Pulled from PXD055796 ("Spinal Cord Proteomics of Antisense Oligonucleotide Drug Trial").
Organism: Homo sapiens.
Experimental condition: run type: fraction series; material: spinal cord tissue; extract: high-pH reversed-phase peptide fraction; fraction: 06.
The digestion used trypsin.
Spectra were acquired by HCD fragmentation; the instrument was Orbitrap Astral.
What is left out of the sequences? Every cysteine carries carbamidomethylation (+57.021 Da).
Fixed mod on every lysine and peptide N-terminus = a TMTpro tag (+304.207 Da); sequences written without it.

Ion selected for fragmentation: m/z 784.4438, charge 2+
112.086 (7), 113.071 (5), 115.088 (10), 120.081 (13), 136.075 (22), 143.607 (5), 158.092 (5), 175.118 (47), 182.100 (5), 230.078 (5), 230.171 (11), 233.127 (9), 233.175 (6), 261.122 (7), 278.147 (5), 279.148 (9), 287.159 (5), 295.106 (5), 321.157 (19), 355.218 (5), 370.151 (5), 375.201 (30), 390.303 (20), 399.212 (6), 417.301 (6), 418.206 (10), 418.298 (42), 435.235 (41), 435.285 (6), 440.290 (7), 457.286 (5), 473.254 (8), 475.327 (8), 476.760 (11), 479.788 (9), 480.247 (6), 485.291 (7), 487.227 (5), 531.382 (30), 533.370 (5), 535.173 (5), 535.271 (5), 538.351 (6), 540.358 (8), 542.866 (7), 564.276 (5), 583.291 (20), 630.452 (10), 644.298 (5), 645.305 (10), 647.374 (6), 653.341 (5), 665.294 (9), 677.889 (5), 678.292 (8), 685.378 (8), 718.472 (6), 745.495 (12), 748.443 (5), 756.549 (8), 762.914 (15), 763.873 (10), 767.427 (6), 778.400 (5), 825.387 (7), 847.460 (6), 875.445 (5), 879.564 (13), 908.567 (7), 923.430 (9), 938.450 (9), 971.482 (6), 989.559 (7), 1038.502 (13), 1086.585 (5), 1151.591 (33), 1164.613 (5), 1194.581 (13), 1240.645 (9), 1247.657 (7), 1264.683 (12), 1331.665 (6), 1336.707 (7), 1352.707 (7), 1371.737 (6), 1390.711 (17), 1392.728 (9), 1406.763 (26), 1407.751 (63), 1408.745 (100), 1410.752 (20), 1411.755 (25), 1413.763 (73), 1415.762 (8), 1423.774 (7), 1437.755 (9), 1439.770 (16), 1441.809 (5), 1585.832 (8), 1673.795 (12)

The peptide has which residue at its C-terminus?
That is arginine (R).

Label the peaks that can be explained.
[(112.086, "immonium R-17"), (136.075, "immonium Y"), (158.092, "y(1)-17"), (175.118, "y(1)"), (321.157, "y(2)-17"), (390.303, "a(1)"), (418.206, "y(3)-17"), (418.298, "b(1)"), (435.235, "y(3)"), (531.382, "b(2)"), (564.276, "y(4)"), (630.452, "b(3)"), (644.298, "y(5)-17")]

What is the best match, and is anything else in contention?
LLVNYPEPYR (0.99)